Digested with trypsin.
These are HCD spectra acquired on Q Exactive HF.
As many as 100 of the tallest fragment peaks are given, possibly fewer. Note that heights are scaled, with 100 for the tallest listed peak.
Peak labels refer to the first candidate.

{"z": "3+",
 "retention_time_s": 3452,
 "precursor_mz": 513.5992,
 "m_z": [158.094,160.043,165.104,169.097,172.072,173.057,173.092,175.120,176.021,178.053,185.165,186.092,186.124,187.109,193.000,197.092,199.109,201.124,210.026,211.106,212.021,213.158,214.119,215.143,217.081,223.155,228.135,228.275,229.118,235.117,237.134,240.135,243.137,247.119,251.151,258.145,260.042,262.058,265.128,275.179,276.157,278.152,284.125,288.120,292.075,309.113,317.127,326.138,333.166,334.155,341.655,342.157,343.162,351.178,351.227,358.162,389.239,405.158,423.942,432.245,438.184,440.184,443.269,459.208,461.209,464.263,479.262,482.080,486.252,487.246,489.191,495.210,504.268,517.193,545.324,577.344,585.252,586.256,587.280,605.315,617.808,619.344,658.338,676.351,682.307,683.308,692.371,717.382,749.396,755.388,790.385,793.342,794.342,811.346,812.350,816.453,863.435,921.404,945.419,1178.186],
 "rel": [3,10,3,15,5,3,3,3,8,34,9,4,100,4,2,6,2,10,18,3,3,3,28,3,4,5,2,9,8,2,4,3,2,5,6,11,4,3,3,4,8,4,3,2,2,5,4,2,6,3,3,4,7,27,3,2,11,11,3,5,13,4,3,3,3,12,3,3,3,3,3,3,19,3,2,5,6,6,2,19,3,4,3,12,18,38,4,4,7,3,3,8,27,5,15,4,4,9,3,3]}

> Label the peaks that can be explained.
  276.157 y2 +EK
  389.239 y3 +L
  504.268 y4 +D
  605.315 y5 +T
  676.351 y6 +A
  790.385 y7 +N
  214.119 b2 +NV
  351.178 b3 +H
  464.263 b4 +I
  577.344 b5 +L
  692.371 b6 +D
  749.396 b7 +G
  863.435 b8 +N
  258.145 y2-H2O
  486.252 y4-H2O
  487.246 y4-NH3
  658.338 y6-H2O
  945.419 y9-NH3
  197.092 b2-NH3
  333.166 b3-H2O
  334.155 b3-NH3
  186.124 a2
  288.120 int. ATD
  358.162 int. DLE
  459.208 int. TDLE
  479.262 int. HILD

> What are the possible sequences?
#1 NVHILDGNATDLEK [confident, 99%]

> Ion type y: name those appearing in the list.
y2, y3, y4, y5, y6 and y7.

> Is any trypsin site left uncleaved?
No.

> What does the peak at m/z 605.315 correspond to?
You are looking at y5 at m/z 605.315, which corresponds to the last 5 residues (TDLEK), charge 1+.